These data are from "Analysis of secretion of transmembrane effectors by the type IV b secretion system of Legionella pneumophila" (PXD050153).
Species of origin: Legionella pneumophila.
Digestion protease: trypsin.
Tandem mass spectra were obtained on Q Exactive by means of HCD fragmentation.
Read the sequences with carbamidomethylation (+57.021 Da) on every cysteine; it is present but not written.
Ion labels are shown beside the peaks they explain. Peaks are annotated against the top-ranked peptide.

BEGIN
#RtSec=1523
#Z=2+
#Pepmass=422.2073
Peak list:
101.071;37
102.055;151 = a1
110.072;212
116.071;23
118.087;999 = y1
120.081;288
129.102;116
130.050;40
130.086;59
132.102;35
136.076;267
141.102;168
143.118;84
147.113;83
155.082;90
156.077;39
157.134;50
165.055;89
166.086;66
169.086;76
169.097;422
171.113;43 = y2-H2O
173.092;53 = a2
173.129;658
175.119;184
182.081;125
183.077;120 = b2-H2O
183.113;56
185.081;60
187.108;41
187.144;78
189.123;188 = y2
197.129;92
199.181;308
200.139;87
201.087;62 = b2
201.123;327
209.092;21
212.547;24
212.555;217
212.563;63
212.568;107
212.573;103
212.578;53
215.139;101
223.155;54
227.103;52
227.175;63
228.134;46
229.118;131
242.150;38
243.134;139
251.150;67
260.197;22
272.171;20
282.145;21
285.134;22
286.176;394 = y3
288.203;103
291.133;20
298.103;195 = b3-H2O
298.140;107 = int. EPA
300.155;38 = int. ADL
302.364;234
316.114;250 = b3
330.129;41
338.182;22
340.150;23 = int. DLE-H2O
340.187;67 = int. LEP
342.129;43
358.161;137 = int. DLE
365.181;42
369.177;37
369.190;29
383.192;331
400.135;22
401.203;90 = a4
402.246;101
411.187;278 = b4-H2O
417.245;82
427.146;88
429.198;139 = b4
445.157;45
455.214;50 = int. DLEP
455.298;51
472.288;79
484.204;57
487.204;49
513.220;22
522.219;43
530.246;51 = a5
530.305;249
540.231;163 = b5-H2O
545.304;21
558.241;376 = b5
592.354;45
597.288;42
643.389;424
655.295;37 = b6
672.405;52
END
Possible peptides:
- EADLEPAV	near certain, 99%
Mods: none | Chemical formula: C36H58N8O15 | Theoretical neutral mass: 842.4022 Da | Mass error: -2.5 ppm | Share of listed intensity explained: 33% | Bonds covered: 6 of 7 | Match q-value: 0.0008 | Precursor neutral mass: 842.400 Da | Order not fixed by the main ion series: E1-A2